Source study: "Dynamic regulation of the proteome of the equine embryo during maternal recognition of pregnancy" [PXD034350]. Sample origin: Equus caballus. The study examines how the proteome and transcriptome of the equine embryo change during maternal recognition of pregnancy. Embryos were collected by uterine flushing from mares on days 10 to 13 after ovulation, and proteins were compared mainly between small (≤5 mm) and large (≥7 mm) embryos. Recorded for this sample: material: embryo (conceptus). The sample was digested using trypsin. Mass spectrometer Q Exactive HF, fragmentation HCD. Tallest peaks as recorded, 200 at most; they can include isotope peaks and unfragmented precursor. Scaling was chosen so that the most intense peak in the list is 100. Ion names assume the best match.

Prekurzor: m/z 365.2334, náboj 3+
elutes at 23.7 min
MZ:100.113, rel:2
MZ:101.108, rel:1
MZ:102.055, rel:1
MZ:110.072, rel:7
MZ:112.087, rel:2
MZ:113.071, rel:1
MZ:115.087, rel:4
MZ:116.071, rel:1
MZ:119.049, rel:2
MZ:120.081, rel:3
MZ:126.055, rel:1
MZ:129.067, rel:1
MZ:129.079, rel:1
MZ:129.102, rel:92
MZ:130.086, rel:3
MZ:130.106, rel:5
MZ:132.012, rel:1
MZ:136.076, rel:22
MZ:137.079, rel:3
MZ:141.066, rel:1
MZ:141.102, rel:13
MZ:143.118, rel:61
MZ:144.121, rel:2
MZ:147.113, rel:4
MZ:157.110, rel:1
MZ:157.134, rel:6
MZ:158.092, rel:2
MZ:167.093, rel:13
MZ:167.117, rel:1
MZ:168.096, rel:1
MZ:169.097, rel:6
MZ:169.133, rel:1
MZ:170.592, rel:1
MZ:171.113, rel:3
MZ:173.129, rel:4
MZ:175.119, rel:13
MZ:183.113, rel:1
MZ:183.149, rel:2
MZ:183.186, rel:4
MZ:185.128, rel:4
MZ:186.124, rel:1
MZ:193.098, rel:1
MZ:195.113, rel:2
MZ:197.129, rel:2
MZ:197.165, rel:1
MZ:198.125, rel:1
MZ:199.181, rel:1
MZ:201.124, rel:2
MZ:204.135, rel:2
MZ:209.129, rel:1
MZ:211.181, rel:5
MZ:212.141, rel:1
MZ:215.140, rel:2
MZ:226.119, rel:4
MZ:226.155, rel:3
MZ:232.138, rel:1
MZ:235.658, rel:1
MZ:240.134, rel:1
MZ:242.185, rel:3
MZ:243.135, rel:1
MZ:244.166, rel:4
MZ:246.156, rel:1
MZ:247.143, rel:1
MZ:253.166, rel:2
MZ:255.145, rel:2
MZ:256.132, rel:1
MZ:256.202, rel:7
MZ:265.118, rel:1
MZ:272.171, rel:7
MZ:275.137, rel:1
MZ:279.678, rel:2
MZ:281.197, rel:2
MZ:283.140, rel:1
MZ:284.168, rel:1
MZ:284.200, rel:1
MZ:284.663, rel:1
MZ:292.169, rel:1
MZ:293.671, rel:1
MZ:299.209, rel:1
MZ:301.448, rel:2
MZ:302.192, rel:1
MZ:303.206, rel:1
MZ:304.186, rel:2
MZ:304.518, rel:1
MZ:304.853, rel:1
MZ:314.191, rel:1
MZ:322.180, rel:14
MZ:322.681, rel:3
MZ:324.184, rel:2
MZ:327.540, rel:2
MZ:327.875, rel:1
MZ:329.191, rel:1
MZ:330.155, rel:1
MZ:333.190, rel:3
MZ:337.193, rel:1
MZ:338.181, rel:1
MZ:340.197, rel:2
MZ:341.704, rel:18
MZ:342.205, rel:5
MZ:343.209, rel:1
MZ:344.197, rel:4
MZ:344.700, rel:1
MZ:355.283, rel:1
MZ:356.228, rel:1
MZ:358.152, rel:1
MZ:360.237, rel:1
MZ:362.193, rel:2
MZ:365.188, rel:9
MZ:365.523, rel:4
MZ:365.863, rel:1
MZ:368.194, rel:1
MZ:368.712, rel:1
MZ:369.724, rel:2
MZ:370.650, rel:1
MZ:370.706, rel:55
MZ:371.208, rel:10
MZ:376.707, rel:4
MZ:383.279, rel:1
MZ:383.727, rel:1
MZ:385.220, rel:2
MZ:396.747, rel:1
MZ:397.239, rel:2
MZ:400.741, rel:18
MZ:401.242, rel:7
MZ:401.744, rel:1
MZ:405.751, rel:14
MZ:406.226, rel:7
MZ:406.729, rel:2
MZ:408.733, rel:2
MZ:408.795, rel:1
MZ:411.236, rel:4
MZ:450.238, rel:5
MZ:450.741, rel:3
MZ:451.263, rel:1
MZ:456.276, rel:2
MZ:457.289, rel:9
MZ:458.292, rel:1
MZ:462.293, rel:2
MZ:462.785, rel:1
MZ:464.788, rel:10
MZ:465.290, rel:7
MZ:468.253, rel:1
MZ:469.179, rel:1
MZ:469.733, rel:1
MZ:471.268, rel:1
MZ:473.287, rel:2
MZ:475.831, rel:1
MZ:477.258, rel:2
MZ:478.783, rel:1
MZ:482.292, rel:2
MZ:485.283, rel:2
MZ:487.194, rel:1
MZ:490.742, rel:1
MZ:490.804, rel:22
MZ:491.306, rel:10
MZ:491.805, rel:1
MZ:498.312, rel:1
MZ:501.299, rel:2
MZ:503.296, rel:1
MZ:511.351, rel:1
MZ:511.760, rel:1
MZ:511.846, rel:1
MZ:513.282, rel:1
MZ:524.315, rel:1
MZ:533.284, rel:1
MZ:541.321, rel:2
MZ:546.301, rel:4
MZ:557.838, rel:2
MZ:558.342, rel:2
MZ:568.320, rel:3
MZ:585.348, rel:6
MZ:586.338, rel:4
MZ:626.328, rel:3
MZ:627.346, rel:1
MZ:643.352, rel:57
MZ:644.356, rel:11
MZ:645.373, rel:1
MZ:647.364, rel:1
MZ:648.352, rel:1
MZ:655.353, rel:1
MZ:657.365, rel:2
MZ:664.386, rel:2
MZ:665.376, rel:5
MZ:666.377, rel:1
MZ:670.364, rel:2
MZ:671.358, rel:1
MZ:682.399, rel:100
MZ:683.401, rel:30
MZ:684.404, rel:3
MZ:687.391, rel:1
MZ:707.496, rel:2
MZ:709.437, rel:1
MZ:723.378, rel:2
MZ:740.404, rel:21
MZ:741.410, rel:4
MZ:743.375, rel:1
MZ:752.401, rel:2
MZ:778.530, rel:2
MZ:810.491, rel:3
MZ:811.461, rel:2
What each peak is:
m/z 175.119: y1 +R
m/z 272.171: y2 +P
m/z 457.289: y4 +GK
m/z 585.348: y5 +Q
m/z 682.399: y6 +P
m/z 341.704: y6^2
m/z 810.491: y7 +K
m/z 405.751: y7^2
m/z 462.293: y8^2 +L
m/z 490.804: y9^2 +G
m/z 327.540: y9^3
m/z 171.113: b2 +IG
m/z 284.200: b3 +L
m/z 157.110: y1-H2O
m/z 158.092: y1-NH3
m/z 255.145: y2-NH3
m/z 568.320: y5-NH3
m/z 284.663: y5-NH3^2
m/z 665.376: y6-NH3
m/z 333.190: y6-NH3^2
m/z 397.239: y7-NH3^2
m/z 482.292: y9-NH3^2
m/z 143.118: a2
m/z 256.202: a3
m/z 283.140: internal-PQG
m/z 299.209: internal-GLK
m/z 411.236: internal-KPQG
m/z 101.108: immonium K
m/z 112.087: immonium R-NH3
m/z 144.121: a2 isotope
m/z 327.875: y9^3 isotope
m/z 342.205: y6^2 isotope
m/z 458.292: y4 isotope
m/z 491.306: y9^2 isotope
m/z 491.805: y9^2 2nd isotope
m/z 666.377: y6-NH3 isotope
m/z 683.401: y6 isotope
m/z 684.404: y6 2nd isotope
Best hit: IGLKPQGKPR
Confidence: very high, 99%
PTMs: none
Calculated monoisotopic mass: 1092.6768 Da
Matched intensity: 36%
Backbone bonds with an ion: 8 of 9
Order not fixed by the main ion series: G7-K8